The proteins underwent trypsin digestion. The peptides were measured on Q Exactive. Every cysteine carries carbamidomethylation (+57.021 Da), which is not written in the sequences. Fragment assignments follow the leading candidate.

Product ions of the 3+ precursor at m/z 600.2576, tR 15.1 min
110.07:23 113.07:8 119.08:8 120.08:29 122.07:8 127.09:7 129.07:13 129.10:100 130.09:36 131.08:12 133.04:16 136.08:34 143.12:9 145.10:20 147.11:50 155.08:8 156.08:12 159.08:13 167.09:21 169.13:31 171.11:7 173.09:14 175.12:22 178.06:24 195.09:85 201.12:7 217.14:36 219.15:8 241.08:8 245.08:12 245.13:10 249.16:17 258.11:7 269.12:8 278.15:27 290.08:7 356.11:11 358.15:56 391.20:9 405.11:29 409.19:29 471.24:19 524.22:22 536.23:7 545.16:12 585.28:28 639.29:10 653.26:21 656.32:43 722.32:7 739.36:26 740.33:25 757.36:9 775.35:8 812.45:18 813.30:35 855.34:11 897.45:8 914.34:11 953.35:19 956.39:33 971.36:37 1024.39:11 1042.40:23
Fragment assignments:
ion	m/z
y1 +K	147.11
y2 +M	278.15
y3 +M	409.19
y4 +D	524.22
y5 +E	653.26
y6 +C	813.30
y7 +T	914.34
y8 +G	971.36
y9 +A	1042.40
b2 +GH	195.09
b3 +Y	358.15
b4 +L	471.24
b5 +N	585.28
b6 +A	656.32
b7 +T	757.36
y1-18	129.10
y1-17	130.09
y8-18	953.35
y9-18	1024.39
b6-17	639.29
b7-18	739.36
a2	167.09
internal-AG	129.07
internal-GT-28	131.08
internal-AT-28	145.10
internal-AT-18	155.08
internal-GT	159.08
internal-AT	173.09
internal-ED	245.08
internal-CE	290.08
internal-YLN	391.20
internal-CED	405.11
immonium H	110.07
immonium C(cam)	133.04
immonium Y	136.08
Proposed peptides:
1. GHYLNATAGTCEDMMK (confidence 99%)
Modifications: only the fixed ones
Elemental formula: C73H115N21O26S3
Calculated monoisotopic mass: 1797.7484 Da
Precursor mass error: +1.4 ppm
Explained intensity: 70%
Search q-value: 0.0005
Source protein: Ribulose bisphosphate carboxylase large chain (rbcL, A0A0G2QXK2)
Location: 237-252
Order not fixed by the main ion series: G1-H2